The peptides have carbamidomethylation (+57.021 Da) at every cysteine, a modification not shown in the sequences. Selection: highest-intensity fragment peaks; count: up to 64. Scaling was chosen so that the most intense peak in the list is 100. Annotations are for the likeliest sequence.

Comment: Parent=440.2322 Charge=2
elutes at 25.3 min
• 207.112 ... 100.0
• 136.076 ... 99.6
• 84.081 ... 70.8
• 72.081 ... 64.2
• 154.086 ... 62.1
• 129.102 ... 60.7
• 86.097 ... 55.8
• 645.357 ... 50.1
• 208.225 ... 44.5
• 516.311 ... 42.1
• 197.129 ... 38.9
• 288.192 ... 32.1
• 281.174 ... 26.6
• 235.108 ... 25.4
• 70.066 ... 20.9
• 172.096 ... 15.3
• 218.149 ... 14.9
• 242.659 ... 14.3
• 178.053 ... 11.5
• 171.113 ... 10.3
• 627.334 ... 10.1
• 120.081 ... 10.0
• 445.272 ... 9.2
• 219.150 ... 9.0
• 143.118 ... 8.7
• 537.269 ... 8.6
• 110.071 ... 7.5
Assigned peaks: 84.081 [K-17 immonium]; 86.097 [L/I immonium]; 129.102 [y1-18]; 136.076 [Y immonium]; 143.118 [int GI-28]; 171.113 [int GI]; 207.112 [a2]; 218.149 [y2]; 235.108 [b2]; 445.272 [y5]; 516.311 [y6]; 627.334 [y7-18]; 645.357 [y7]
Peptide candidates:
1. AYEAGGIAK, 99%
Mods: none; Formula: C39H62N10O13; Precursor mass error: +0.1 ppm; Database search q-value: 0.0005; Protein: Acetyl/propionyl-CoA carboxylase, carboxyltransferase subunit (RAM_40720, A0A9R0P5M5); Organism: Amycolatopsis mediterranei; Stretches of unproven order: A1-Y2, G5-I7, A8-K9

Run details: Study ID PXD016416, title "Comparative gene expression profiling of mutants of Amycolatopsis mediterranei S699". Sample from Amycolatopsis mediterranei S699. Recorded for this sample: material: cells. The peptides come from proteins digested with trypsin. Acquisition instrument: Q Exactive.